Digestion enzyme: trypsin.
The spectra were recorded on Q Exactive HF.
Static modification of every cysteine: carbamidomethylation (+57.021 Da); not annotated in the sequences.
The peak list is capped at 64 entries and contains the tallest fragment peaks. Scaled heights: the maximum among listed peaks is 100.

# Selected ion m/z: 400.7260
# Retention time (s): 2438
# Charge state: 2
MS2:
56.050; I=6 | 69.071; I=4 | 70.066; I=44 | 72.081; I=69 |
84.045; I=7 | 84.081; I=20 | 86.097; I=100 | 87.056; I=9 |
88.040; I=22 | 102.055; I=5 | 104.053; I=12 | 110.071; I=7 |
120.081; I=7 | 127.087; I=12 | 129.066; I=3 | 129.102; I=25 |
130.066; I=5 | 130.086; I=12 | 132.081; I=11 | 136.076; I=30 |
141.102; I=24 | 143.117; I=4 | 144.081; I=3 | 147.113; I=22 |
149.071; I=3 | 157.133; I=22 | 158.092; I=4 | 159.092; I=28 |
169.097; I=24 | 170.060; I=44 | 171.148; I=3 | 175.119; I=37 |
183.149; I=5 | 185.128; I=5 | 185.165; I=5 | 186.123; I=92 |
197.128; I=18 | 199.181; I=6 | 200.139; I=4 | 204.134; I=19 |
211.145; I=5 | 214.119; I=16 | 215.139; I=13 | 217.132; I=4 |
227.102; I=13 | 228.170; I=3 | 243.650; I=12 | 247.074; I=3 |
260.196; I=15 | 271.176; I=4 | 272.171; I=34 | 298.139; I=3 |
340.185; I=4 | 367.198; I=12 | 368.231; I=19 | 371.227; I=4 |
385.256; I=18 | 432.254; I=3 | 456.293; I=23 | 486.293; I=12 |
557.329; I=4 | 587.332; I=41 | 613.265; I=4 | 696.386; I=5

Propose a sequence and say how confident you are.
NVMAPLR
Est. probability: 90%
Competing matches: none

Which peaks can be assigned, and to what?
L/I immonium = 86.097 | a(2) = 186.123 | V immonium = 72.081 | P immonium = 70.066 | y(5) = 587.332 | y(1) = 175.119 | int AP-CO = 141.102 | int AP = 169.097 | y(4) = 456.293 | y(3)-NH3 = 368.231 | y(3) = 385.256 | b(2) = 214.119 | M immonium = 104.053 | a(1) = 87.056 | int PL = 211.145 | int PL-CO = 183.149 | y(2)-NH3 = 271.176 | y(1)-NH3 = 158.092

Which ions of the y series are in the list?
y1, y3, y4 and y5.

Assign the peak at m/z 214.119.
Identity of m/z 214.119: b(2) - the first 2 residues (NV), charge 1+.